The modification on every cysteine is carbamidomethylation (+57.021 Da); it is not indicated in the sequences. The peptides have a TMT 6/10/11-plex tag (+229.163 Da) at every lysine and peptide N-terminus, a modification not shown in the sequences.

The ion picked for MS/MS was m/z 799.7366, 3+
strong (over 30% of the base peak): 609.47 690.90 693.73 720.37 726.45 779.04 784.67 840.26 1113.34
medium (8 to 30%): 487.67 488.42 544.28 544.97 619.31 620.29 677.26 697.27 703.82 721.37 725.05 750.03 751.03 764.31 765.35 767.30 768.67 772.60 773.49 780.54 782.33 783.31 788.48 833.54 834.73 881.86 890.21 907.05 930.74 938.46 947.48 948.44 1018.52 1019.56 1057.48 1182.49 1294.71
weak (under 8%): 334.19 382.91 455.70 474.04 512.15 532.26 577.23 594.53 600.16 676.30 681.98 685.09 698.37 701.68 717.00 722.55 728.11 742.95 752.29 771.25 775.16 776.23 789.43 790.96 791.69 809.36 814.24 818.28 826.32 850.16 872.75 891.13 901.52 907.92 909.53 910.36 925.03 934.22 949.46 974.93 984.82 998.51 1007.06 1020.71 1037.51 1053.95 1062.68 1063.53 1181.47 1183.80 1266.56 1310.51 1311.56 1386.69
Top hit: YM(ox)HSPLLEYANLTSEEVR
P(correct): 0.99
Lower-ranked matches: n/a
PTMs: oxidation on M2 | Monoisotopic mass: 2396.1885 Da | Precursor mass error: -0.2 ppm | Intensity explained: 16% | Cleavages seen: 12 of 17 | Residues whose order the peaks leave open: Y1-H3, P5-L6, V17-R18
Identified fragments: y4 at 532.26, y5 at 619.31, y6 at 720.37, y7 at 833.54, y8 at 947.48, y9 at 1018.52, y10 at 1181.47, y11 at 1310.51, b3 at 677.26, b4 at 764.31, b6(2+) at 487.67, b7(2+) at 544.28, b11(2+) at 783.31, b13(2+) at 890.21, b16(2+) at 1062.68, y6 13C at 721.37

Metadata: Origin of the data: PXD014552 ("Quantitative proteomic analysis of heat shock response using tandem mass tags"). Sample origin: Saccharomyces cerevisiae. Yeast proteome changes during the heat shock response were quantified with TMT 2-plex labelling to assess the precision of peptide-level quantitation using multinotch MS3. Each labelled mix combines two conditions, was fractionated by basic-pH reversed-phase chromatography, and was analysed as a series of fractions; three such experiments were run. Sample details: run type: fraction series; method: TMT 2-plex, multinotch SPS-MS3, Orbitrap Fusion; fraction: super-fraction 5. Low-resolution MS/MS; allow 0.5 m/z on fragment masses.